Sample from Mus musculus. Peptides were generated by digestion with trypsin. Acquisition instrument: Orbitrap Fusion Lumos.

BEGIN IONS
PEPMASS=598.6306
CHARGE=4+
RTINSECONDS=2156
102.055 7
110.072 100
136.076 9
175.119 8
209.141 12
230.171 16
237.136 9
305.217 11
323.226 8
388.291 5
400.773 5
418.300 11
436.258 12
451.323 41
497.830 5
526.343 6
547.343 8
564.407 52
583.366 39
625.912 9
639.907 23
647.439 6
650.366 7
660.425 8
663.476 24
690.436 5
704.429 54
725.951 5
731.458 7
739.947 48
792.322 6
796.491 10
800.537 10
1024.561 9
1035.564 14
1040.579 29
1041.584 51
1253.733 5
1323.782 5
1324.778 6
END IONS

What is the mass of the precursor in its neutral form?
The calculation (m/z − 1.00728) × 4 returns 2390.493 Da.

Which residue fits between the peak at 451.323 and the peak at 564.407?
That is a gap of 113.084, so it matches leucine or isoleucine (L/I) (residue mass 113.084).

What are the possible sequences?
{"[TMTpro]-LK[TMTpro]GSGNLEAIHVIK[TMTpro]": "99%"}

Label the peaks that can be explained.
451.323 is y1 | 564.407 is y2 | 663.476 is y3 | 800.537 is y4 | 400.773 is y4(2+) | 418.300 is b1 | 497.830 is b4(2+) | 526.343 is b5(2+) | 583.366 is b6(2+) | 639.907 is b7(2+) | 704.429 is b8(2+) | 739.947 is b9(2+) | 796.491 is b10(2+) | 209.141 is internal HV-28 | 237.136 is internal HV | 102.055 is imm. E | 110.072 is imm. H | 305.217 is intact tag

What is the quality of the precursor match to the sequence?
The error is +4.3 ppm, given a calculated m/z of 598.6281.

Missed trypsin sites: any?
Missed sites: 1, after K2.